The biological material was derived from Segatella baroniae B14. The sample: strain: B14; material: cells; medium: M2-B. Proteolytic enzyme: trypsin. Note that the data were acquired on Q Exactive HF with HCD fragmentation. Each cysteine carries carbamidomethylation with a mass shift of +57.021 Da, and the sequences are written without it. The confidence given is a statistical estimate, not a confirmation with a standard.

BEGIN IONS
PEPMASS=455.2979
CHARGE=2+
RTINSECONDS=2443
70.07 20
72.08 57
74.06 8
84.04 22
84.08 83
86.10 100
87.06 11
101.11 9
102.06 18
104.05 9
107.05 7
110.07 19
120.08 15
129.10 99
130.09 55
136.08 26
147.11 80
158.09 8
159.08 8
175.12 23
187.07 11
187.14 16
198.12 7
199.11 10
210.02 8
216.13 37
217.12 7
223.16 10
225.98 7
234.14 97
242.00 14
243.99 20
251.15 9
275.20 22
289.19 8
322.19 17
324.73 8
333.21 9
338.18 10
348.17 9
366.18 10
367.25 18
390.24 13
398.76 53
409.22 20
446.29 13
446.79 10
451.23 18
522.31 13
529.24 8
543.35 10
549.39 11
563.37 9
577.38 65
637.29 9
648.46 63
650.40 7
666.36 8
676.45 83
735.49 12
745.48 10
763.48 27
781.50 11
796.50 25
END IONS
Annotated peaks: 70.07 (imm P) | 72.08 (imm V) | 84.08 (imm K-NH3) | 86.10 (imm L/I) | 101.11 (imm K) | 129.10 (y1-H2O) | 130.09 (y1-NH3) | 147.11 (y1) | 216.13 (y2-H2O) | 217.12 (y2-NH3) | 234.14 (y2) | 289.19 (b5(2+)) | 333.21 (y3) | 367.25 (b3) | 390.24 (y7-NH3(2+)) | 398.76 (y7(2+)) | 446.29 (y4) | 446.79 (parent-NH3(2+)) | 543.35 (y5) | 549.39 (a5) | 563.37 (int PRPLV) | 577.38 (b5) | 648.46 (a6) | 650.40 (int PRPLVS) | 676.45 (b6) | 735.49 (a7) | 745.48 (b7-H2O) | 763.48 (b7) | 796.50 (y7)
Proposed sequence: LPRPLVSK
Conf.: very high
Mods: none
Formula: C42H76N12O10
Precursor mass error: +0.6 ppm
Explained intensity: 71%
Backbone bonds with an ion: 6 of 7
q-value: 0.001
Protein match: TonB-dependent receptor, plug (PBR_0363, D8DY14)
Termini: one end was not made by the enzyme